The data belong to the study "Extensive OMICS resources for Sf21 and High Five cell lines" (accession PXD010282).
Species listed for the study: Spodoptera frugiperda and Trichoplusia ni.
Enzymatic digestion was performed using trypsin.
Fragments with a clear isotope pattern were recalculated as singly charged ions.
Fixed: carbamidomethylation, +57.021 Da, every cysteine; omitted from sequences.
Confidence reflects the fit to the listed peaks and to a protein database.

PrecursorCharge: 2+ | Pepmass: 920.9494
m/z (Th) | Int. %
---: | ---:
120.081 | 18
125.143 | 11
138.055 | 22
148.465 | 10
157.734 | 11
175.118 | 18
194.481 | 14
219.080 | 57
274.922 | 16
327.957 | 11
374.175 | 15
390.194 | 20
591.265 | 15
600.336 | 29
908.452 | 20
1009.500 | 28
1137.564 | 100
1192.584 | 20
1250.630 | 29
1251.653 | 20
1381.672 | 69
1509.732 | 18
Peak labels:
175.118 → y1
908.452 → y7
1009.500 → y8
1137.564 → y9
1250.630 → y10
1381.672 → y11
1509.732 → y12
219.080 → b2
591.265 → b5
120.081 → Imm-F
Match: AM(ox)LQMIQTLQTDFER
Certainty: 99%
Also possible: none in contention
PTMs: oxidation on M2
Elemental formula: C78H129N21O26S2
Calculated mass: 1839.8859 Da
Mass error: -0.9 ppm
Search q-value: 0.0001
Precursor neutral mass: 1839.884 Da
Order not fixed by the main ion series: A1-M2, L9-E14